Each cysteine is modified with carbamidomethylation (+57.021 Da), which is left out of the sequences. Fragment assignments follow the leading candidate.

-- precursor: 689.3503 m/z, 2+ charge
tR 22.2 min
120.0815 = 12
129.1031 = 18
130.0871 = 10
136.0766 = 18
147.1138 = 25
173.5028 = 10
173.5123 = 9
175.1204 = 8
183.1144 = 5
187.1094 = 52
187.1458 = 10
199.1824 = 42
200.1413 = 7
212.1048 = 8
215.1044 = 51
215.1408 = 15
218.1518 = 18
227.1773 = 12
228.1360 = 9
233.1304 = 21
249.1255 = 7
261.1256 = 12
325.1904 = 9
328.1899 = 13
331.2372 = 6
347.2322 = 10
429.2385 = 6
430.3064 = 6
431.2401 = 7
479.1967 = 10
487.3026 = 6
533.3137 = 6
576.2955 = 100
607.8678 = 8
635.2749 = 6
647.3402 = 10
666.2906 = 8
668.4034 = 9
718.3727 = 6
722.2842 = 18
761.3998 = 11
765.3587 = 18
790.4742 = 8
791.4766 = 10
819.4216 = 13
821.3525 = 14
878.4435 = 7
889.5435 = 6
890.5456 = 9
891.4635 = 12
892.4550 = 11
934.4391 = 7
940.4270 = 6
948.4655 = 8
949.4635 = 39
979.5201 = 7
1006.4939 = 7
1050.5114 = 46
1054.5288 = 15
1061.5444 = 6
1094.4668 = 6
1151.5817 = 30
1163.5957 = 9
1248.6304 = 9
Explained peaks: 147.11: y_1 | 347.23: y_3 | 533.31: y_4 | 761.40: y_6 | 949.46: y_8 | 1050.51: y_9 | 1163.60: y_10 | 215.10: b_2 | 328.19: b_3 | 429.24: b_4 | 129.10: y_1-H2O | 130.09: y_1-NH3 | 187.11: a_2
Call: DVITGMNNWSIK
P(correct): 99%
Lower-ranked matches: none close
Mods: none | Chemical formula: C60H96N16O19S | Theoretical neutral mass: 1376.6758 Da | Mass error: +7.4 ppm | Bonds covered: 7 of 11 | Protein match: Golgi to ER traffic protein 4 (GET4, Q12125) | Species: Saccharomyces cerevisiae | Stretches of unproven order: D1-V2, G5-M6, S10-I11

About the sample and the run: Sample: Saccharomyces cerevisiae. Experimental condition: method: nano C18 LC, Orbitrap Fusion DDA, label-free. The proteins were cleaved with trypsin. Precursor fragmentation: HCD.